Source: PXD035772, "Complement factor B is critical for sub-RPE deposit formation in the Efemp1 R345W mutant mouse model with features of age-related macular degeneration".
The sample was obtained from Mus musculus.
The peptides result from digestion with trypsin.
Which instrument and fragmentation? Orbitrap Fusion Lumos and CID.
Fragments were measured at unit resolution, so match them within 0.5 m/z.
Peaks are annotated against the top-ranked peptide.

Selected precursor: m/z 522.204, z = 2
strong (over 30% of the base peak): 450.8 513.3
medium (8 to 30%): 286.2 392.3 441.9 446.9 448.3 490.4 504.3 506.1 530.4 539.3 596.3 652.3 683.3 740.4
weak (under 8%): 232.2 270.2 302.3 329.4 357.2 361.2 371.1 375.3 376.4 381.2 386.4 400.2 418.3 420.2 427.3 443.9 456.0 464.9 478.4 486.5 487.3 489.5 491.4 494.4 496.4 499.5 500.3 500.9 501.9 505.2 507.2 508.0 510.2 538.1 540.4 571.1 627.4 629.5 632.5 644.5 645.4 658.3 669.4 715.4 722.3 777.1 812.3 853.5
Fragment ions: y2 232.2 | y3 392.3 | y4 539.3 | y5 596.3 | y6 683.3 | y7 740.4 | y8++ 450.8 | b3 361.2 | b4 448.3 | b6 652.3 | b7 812.3 | y7-H2O 722.3 | y8-H2O++ 441.9 | b2-H2O 286.2 | a4 420.2 | precursor-H2O++ 513.3 | y4 isotope 540.4
Proposed peptides:
- (+42.01)-TC(+57.02)GSGFC(+57.02)GR (confidence 99%)
Modifications: acetylation on the N-terminus, carbamidomethylation on C2 and carbamidomethylation on C7
Chemical formula: C40H62N14O15S2
Calculated mass: 1042.3961 Da
Bond coverage: 7 of 8
Protein: Keratin, type II cuticular Hb1 (Krt81, Q9ERE2)
Protein positions: 2-10
Species: Mus musculus
Neutral mass: 1042.393 Da
Order not fixed by the main ion series: G8-R9